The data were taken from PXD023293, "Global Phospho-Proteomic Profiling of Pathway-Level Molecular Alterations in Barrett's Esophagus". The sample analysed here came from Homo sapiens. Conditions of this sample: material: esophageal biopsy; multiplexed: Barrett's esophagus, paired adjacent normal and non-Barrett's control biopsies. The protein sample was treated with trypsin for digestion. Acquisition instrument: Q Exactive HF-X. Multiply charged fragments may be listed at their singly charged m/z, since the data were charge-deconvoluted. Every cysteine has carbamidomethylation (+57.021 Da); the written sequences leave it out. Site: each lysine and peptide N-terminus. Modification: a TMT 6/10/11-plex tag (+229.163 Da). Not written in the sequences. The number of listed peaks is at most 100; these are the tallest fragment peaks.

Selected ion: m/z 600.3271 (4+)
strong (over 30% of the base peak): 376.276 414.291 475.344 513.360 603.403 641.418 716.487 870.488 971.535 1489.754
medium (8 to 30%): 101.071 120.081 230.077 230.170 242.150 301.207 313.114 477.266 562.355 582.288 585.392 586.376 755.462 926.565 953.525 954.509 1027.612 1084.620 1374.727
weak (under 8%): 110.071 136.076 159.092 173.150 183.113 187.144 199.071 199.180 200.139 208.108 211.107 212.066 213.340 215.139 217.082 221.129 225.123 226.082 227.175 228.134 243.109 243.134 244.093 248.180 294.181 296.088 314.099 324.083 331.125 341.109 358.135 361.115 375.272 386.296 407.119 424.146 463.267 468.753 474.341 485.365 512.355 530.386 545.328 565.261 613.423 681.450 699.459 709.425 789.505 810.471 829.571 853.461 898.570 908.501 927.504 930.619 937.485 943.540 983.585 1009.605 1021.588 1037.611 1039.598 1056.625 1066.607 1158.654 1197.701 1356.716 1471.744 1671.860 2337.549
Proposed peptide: MKAHTMTDDVTFWK
Conf.: high
Modifications: only the fixed ones; Intensity explained: 27%; Bond coverage: 10 of 13; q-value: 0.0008; Species: Homo sapiens; Neutral mass: 2397.279 Da
Ions assigned: immonium H at 110.071 | immonium F at 120.081 | immonium W at 159.092 | cleaved tag at 230.170 | y(1) at 376.276 | y(2)-17 at 545.328 | y(2) at 562.355 | y(3) at 709.425 | b(3) at 789.505 | y(4) at 810.471 | a(4) at 898.570 | b(4) at 926.565 | b(5)-18 at 1009.605 | b(5) at 1027.612 | b(6) at 1158.654 | b(8)-18 at 1356.716 | b(8) at 1374.727 | b(9)-18 at 1471.744 | b(9) at 1489.754 | b(11)-18 at 1671.860